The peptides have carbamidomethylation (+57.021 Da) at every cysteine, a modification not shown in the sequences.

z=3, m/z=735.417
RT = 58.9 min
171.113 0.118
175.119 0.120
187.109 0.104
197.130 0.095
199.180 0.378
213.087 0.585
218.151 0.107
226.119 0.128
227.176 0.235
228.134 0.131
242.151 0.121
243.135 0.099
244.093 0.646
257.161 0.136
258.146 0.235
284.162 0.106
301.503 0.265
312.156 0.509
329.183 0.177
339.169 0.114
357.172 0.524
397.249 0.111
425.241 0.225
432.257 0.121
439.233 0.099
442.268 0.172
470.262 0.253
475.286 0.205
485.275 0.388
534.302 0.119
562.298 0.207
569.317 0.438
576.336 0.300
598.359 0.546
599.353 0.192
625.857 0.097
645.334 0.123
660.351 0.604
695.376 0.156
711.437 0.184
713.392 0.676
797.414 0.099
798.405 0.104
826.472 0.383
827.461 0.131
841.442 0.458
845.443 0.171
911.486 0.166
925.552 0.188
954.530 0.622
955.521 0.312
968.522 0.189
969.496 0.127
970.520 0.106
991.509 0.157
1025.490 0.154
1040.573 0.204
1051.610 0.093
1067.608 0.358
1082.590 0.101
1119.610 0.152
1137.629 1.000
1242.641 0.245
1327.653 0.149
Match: GGELLKDAGLLPDVLHTSLQK 99%
PTMs: none | Elemental formula: C98H166N26O31 | Theoretical neutral mass: 2203.2212 Da | Intensity explained: 68% | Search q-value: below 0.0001 | Protein match: 2,3-bisphosphoglycerate-dependent phosphoglycerate mutase (gpmA, A0ABY6I7I8) | Protein's organism: Streptomyces peucetius | Observed mass: 2203.229 Da | Stretches of unproven order: G1-E3, A8-G9, L15-H16, S18-K21
Explained peaks: 1137.63 (y10), 713.39 (b7), 244.09 (b3), 954.53 (b10), 213.09 (int(PD)), 598.36 (b6), 357.17 (b4), 312.16 (int(PDV)), 841.44 (b9), 569.32 (y10^2), 826.47 (y7), 199.18 (int(LL-CO)), 1067.61 (b11), 576.34 (y5), 470.26 (b5), 258.15 (y2-NH3), 227.18 (int(LL)), 425.24 (int(LPDV)), 562.30 (int(PDVLH)), 475.29 (y4), 1040.57 (y9), 925.55 (y8), 329.18 (a4), 442.27 (a5), 695.38 (b7-H2O), 1119.61 (y10-H2O), 257.16 (y2-H2O), 242.15 (int(LQ)), 534.30 (b11^2), 171.11 (int(GL)), 339.17 (b4-H2O), 439.23 (int(LHTS)), 243.14 (int(EL)), 625.86 (y11^2)

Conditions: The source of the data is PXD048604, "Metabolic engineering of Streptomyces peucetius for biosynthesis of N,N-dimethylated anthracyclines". Sample source (organism): Streptomyces peucetius subsp. caesius. The peptides result from digestion with trypsin. MS2 spectra: HCD, acquired on Q Exactive HF.